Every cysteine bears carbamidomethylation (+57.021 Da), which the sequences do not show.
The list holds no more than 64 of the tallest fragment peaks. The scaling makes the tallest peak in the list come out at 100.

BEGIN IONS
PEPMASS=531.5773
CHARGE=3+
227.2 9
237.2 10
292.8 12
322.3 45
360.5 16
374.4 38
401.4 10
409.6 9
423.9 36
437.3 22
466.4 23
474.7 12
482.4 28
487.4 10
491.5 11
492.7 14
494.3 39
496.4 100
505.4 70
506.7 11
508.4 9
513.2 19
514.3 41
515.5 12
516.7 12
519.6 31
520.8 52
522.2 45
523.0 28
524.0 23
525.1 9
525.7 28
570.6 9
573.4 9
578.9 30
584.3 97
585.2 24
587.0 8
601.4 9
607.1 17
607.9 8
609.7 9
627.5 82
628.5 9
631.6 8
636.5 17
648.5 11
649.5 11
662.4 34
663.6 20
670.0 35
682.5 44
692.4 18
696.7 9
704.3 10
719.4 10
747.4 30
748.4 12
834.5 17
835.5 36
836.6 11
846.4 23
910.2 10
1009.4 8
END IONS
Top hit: VHYFDPSYFDFR [99%]
Mods: none
Molecular formula: C78H97N17O20
Calculated monoisotopic mass: 1591.7096 Da
Share of listed intensity explained: 50%
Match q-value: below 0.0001
Fragment annotation: 322.3: y2 | 437.3: y3 | 584.3: y4 | 292.8: y4²⁺ | 747.4: y5 | 374.4: y5²⁺ | 834.5: y6 | 466.4: y7²⁺ | 237.2: b2 | 662.4: b5 | 846.4: b7 | 423.9: b7²⁺ | 1009.4: b8 | 505.4: b8²⁺ | 578.9: b9²⁺ | 636.5: b10²⁺ | 496.4: b8-H2O²⁺ | 627.5: b10-H2O²⁺ | 525.7: precursor-H2O³⁺ | 585.2: y4 13C | 748.4: y5 13C

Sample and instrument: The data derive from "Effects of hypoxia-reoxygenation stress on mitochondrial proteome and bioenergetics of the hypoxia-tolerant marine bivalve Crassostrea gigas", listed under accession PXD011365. Sample origin: Magallana gigas. Peptides were produced with trypsin as the protease. Expect fragment mass errors of up to 0.5 m/z.